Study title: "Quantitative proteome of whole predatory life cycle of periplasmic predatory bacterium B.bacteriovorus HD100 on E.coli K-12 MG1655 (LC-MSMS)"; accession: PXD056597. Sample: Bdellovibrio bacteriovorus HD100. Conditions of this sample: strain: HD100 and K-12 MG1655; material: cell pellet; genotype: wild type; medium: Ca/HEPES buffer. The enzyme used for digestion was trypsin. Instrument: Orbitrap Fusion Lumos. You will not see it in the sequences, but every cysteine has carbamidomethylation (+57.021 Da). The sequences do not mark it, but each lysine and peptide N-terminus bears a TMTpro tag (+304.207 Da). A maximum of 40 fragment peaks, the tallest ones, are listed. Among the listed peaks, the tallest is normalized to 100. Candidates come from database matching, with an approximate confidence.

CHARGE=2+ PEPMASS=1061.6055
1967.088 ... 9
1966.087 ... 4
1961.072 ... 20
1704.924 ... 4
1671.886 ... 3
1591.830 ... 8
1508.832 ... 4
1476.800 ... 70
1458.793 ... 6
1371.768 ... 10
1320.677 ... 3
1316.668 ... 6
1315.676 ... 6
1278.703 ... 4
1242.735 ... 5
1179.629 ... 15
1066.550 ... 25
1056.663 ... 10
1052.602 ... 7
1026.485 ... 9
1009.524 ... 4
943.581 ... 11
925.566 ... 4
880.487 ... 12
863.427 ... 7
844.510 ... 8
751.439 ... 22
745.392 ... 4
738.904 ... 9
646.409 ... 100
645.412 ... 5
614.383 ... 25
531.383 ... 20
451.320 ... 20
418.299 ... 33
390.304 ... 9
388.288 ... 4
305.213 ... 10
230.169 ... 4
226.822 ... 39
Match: LLDPTVIGEEHYK 99%
Chemical formula: C85[13C]14H158N18[15N]4O28
Theoretical neutral mass: 2121.1967 Da
Precursor error: -0.1 ppm
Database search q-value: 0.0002
From protein: ATP synthase subunit beta (atpD, Q6MGM7)
Taxon: Bdellovibrio bacteriovorus
Observed mass: 2121.196 Da
Explained peaks:
1967.088 ... 9 none
1966.087 ... 4 none
1961.072 ... 20 none
1704.924 ... 4 y_12
1671.886 ... 3 b_12
1591.830 ... 8 y_11
1508.832 ... 4 b_11
1476.800 ... 70 y_10
1458.793 ... 6 y_10-H2O
1371.768 ... 10 b_10
1320.677 ... 3 none
1316.668 ... 6 none
1315.676 ... 6 none
1278.703 ... 4 y_8
1242.735 ... 5 b_9
1179.629 ... 15 y_7
1066.550 ... 25 y_6
1056.663 ... 10 b_7
1052.602 ... 7 precursor-H2O++
1026.485 ... 9 none
1009.524 ... 4 y_5
943.581 ... 11 b_6
925.566 ... 4 b_6-H2O
880.487 ... 12 y_4
863.427 ... 7 none
844.510 ... 8 b_5
751.439 ... 22 y_3
745.392 ... 4 none
738.904 ... 9 y_10++
646.409 ... 100 b_3
645.412 ... 5 none
614.383 ... 25 y_2
531.383 ... 20 b_2
451.320 ... 20 y_1
418.299 ... 33 b_1
390.304 ... 9 a_1
388.288 ... 4 none
305.213 ... 10 whole tag
230.169 ... 4 none
226.822 ... 39 none